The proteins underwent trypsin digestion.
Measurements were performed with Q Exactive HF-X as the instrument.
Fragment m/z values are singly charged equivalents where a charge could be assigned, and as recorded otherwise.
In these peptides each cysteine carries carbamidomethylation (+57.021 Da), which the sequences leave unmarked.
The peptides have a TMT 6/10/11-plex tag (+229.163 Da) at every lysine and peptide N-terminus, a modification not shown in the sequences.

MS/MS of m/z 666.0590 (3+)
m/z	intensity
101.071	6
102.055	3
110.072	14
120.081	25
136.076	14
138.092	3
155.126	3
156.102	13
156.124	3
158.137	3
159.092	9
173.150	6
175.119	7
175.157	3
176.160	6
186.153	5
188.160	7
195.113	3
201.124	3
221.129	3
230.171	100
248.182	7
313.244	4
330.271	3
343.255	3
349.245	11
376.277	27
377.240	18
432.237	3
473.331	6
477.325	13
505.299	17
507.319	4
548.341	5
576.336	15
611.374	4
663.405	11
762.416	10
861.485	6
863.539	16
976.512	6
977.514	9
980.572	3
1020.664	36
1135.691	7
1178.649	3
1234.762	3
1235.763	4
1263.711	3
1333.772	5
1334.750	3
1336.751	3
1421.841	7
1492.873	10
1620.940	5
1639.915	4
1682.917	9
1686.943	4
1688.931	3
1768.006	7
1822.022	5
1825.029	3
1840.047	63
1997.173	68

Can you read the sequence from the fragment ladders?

In neutral form, the 3+ precursor at m/z 666.0590 has a mass of 1995.155 Da.

From a start of water plus a proton (19.018), the y ions read from the C-terminal end:
y1 376.277: +357.259 = K(+229.16)
y2 477.325: +101.048 = T
y3 663.405: +186.080 = W
y4 1020.664: +357.259 = K(+229.16)
y5 1135.691: +115.027 = D
y6 1234.762: +99.071 = V
Whole peptide (MH+) minus the last y ion: 761.40 = a gap, left open

b series, read from the N-terminus, beginning at a proton (1.007):
b1 377.240: +376.233 = F with the terminal +229.16
b2 505.299: +128.059 = Q
b3 576.336: +71.037 = A
b4 762.416: +186.080 = W
b5 861.485: +99.069 = V
b6 976.512: +115.027 = D
b7 1333.772: +357.260 = K(+229.16)
(MH+ - H2O) less the final b ion: 644.38 = a gap, left open

The spectrum is assigned to FQAWVDKWTK, calculated mass 1995.155 Da.

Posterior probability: 99%
Peak assignments: 230.171: intact tag | 1020.664: y4 | 376.277: y1 | 120.081: Imm-F | 377.240: b1 | 505.299: b2 | 576.336: b3 | 477.325: y2 | 349.245: a1 | 663.405: y3 | 762.416: b4 | 159.092: Imm-W | 1135.691: y5 | 976.512: b6 | 101.071: Imm-Q | 861.485: b5 | 1333.772: b7 | 548.341: a3 | 1235.763: y6 13C | 1234.762: y6